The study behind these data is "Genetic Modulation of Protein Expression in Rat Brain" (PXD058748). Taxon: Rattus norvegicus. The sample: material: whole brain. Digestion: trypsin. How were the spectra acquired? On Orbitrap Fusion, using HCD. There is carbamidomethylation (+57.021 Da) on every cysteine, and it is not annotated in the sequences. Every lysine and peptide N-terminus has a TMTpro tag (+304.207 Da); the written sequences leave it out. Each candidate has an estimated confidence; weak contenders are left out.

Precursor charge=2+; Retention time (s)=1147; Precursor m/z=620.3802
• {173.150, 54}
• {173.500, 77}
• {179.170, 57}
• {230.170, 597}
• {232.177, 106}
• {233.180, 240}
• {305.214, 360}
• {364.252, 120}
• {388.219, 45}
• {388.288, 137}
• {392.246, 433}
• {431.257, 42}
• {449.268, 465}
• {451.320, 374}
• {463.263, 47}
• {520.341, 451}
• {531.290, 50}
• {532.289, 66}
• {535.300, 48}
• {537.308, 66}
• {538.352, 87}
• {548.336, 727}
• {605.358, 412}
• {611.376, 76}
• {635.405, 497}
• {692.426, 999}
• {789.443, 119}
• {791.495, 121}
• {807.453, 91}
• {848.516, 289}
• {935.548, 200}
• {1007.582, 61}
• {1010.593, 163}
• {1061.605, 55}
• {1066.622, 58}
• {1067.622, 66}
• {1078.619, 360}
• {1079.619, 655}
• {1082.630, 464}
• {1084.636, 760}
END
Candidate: SGVGPSK, 99%
Mods: only the fixed ones | Formula: C42[13C]14H96N10[15N]4O16 | Error: -1.7 ppm | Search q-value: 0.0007 | Order not fixed by the main ion series: none
Annotated peaks:
y1: 451.320
y2: 538.352
y3: 635.405
y4: 692.426
y5: 791.495
y6: 848.516
b1: 392.246
b2: 449.268
b3: 548.336
b4: 605.358
b6: 789.443
b2-H2O: 431.257
a1: 364.252
a3: 520.341
prec-H2O 2+: 611.376
cleaved tag: 305.214